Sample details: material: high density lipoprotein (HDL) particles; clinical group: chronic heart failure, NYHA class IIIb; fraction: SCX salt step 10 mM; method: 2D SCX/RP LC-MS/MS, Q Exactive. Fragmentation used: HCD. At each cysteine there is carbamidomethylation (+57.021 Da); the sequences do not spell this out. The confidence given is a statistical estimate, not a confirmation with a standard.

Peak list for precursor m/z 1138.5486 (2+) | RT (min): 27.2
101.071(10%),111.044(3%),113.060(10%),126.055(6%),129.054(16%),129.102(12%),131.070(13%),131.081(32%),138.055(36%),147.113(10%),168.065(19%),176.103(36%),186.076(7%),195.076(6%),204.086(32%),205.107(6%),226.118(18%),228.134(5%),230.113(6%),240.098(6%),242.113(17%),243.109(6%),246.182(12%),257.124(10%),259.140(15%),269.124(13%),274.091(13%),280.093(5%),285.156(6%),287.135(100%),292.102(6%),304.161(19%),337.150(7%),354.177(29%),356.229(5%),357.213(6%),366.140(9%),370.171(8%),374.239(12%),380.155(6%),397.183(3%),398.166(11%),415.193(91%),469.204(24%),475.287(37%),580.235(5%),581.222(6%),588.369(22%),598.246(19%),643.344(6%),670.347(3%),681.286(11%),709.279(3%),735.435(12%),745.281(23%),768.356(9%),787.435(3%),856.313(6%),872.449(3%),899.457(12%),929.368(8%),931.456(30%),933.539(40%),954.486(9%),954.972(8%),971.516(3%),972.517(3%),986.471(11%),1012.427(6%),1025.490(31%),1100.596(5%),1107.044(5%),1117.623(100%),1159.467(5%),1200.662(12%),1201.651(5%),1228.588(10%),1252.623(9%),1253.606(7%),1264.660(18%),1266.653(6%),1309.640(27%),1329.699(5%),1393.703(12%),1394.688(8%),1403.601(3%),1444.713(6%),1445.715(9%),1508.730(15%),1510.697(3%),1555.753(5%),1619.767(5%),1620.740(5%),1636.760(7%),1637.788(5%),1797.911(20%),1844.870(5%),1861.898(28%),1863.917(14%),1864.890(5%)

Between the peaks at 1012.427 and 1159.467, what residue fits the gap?
Here the gap is 147.040, a match for methionine (M) with oxidation with its residue mass of 147.035.

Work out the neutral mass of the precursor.
The value is 2275.083 Da, the product of (m/z − 1.00728) and 2.

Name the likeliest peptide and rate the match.
GTQQPQQDEM(ox)PSPTFLTQVK 99%

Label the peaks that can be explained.
y1 (147.113), y2 (246.182), y3 (374.239), y4 (475.287), y5 (588.369), y6 (735.435), y8 (933.539), y10 (1117.623), y11 (1264.660), y12 (1393.703), y13 (1508.730), y16 (1861.898), y16++ (931.456), b3 (287.135), b4 (415.193), b7 (768.356), b9 (1012.427), b10 (1159.467), y1-H2O (129.102), y3-H2O (356.229), y3-NH3 (357.213), y10-NH3 (1100.596), y11-CH4SO (1200.662), y12-CH4SO (1329.699), y14-NH3 (1619.767), y16-CH4SO (1797.911), y16-NH3 (1844.870), y16-CH4SO++ (899.457), y17-H2O++ (986.471), b3-H2O (269.124), b4-H2O (397.183), b4-NH3 (398.166), a2 (131.081), a3 (259.140), QP internal (226.118), QV internal (228.134), TQ internal (230.113), QQ internal (257.124), QQP internal (354.177), PQQD internal (469.204), PQQDE internal (598.246), PSPTFL internal (643.344), PQQDEM(ox) internal (745.281), imm(Q) (101.071)

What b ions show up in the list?
b3, b4, b7, b9 and b10.

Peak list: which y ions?
y1, y2, y3, y4, y5, y6, y8, y10, y11, y12, y13 and y16.